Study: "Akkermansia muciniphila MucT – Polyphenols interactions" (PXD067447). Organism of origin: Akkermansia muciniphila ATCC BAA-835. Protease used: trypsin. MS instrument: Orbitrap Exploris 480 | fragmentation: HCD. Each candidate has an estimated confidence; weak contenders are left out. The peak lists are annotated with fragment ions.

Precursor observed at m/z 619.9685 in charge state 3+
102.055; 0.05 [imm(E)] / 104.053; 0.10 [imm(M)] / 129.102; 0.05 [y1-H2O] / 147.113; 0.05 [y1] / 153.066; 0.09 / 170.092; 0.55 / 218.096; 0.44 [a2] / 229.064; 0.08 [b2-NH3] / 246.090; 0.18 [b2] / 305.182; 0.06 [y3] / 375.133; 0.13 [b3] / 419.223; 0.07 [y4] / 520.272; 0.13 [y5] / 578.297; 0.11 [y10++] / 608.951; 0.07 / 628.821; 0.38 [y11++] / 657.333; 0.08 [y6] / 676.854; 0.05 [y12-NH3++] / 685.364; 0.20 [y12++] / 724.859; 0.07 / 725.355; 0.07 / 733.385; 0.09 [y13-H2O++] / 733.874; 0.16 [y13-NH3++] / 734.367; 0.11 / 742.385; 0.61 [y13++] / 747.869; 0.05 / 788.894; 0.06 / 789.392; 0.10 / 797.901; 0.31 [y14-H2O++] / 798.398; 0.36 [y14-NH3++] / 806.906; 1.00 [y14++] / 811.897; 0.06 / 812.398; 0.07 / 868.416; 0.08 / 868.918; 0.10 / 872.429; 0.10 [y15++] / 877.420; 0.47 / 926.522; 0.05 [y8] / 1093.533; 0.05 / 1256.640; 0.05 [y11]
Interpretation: NMENLTNDRLHTNGTK (99%)
Calculated mass: 1856.8799 Da
Precursor mass error: +2.0 ppm
Source protein: Glycoside hydrolase family 31 (Amuc_1008, B2UQU9)
Residues: 1243-1258
Protein's organism: Akkermansia muciniphila
Observed mass: 1856.884 Da